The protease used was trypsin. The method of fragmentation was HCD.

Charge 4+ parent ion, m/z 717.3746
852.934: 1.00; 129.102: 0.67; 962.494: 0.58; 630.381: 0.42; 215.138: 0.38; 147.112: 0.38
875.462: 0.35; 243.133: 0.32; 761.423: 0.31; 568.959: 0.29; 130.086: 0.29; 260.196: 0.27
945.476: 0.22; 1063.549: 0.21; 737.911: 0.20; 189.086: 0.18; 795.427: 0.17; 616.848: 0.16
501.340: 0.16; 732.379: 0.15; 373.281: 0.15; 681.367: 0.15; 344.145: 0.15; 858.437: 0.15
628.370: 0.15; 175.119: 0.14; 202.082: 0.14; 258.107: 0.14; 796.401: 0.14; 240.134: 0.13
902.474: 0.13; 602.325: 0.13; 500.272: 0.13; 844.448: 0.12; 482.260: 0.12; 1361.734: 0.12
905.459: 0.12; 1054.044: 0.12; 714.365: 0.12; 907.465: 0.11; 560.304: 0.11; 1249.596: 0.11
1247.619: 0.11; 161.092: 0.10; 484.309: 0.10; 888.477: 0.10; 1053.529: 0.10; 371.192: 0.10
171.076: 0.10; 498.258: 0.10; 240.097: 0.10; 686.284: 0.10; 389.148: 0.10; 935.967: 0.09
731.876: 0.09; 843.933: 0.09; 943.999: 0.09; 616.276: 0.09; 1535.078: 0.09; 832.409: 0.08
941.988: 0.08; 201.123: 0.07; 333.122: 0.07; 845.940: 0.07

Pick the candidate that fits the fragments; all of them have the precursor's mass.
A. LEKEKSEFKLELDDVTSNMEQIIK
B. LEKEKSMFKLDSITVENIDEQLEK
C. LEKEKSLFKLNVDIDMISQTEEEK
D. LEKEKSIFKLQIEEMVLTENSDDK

Answer: A (LEKEKSEFKLELDDVTSNMEQIIK). A count of matched b and y ions gives 25 for A, 6 for B, 6 for C and 7 for D.

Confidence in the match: 99%
Annotated peaks:
129.102	y1-H2O
130.086	y1-NH3
147.112	y1
161.092	TS-CO internal
171.076	TS-H2O internal
189.086	TS internal
201.123	VT internal
202.082	SN internal
215.138	a2
240.097	EQ-H2O internal
243.133	b2
258.107	EQ internal
260.196	y2
333.122	SNM internal
344.145	LDD internal
371.192	EQI internal
373.281	y3
389.148	MEQ internal
482.260	b4-H2O
484.309	y4-NH3
500.272	b4
501.340	y4
560.304	b9²⁺
568.959	b14³⁺
616.848	b10²⁺
628.370	b5
630.381	y5
681.367	b11²⁺
737.911	b12²⁺
761.423	y6
795.427	b13²⁺
843.933	b14-H2O²⁺
844.448	b7
852.934	b14²⁺
858.437	y7-NH3
875.462	y7
902.474	b15²⁺
907.465	b23³⁺
943.999	b16-H2O²⁺
945.476	y8-NH3
962.494	y8
1053.529	b18²⁺
1063.549	y9
1247.619	b21²⁺
1361.734	b11